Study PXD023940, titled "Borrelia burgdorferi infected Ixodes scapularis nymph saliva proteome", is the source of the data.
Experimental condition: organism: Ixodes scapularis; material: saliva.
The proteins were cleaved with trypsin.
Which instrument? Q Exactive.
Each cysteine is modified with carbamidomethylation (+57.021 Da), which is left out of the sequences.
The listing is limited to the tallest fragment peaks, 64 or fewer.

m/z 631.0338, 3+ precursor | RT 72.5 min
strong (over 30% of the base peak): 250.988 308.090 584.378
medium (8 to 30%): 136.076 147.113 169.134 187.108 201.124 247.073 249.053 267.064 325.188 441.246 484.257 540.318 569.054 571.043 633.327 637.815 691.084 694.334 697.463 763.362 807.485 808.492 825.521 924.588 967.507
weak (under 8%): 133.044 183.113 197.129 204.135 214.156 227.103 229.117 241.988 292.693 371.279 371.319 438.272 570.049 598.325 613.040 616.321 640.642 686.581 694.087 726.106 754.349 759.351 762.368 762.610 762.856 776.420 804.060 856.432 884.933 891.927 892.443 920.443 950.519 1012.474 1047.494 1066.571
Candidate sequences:
1. SPQKVPVACVQIPVQIK (very strong)
Modified residues: only the fixed ones
Elemental formula: C85H147N23O23S
Calculated monoisotopic mass: 1890.0761 Da
Error: +1.8 ppm
Cleavages seen: 7 of 16
Precursor neutral mass: 1890.080 Da
Explained peaks:
147.113 y1
584.378 y5
292.693 y5++
697.463 y6
825.521 y7
924.588 y8
441.246 b4
540.318 b5
967.507 b9
484.257 b9++
1066.571 b10
808.492 y7-NH3
325.188 int. PVQ
438.272 int. VQIP
133.044 C(cam) immonium